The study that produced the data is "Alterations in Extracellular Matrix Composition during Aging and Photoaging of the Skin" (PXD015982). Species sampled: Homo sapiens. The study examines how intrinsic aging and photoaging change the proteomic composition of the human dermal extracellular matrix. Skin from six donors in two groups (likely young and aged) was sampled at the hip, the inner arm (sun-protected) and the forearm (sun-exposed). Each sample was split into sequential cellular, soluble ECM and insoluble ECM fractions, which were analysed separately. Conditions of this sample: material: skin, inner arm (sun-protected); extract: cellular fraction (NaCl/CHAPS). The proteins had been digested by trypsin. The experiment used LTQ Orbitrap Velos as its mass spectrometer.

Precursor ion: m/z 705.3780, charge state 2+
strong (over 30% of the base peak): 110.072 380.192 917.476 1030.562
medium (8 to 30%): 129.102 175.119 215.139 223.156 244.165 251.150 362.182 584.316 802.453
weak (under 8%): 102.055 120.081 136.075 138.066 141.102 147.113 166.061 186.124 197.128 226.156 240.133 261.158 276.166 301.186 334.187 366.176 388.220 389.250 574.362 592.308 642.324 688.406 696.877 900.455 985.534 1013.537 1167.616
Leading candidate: ELHLDNNK(+57.02)LTR [90%]
Modifications: carbamidomethylation on K8
Formula: C59H100N20O20
Precursor error: -0.6 ppm
Matched intensity: 82%
Bond coverage: 9 of 10
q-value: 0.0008
Protein match: Decorin (DCN, P07585)
Species: Homo sapiens
Observed mass: 1408.741 Da
Marked peaks: 110.072 = imm H | 1030.562 = y8 | 917.476 = y7 | 380.192 = b3 | 362.182 = b3-H2O | 802.453 = y6 | 584.316 = y9^2 | 223.156 = LH-CO internal | 251.150 = LH internal | 215.139 = a2 | 175.119 = y1 | 276.166 = y2 | 1167.616 = y9 | 389.250 = y3 | 900.455 = y7-NH3 | 688.406 = y5 | 366.176 = HLD internal | 1013.537 = y8-NH3 | 574.362 = y4 | 102.055 = a1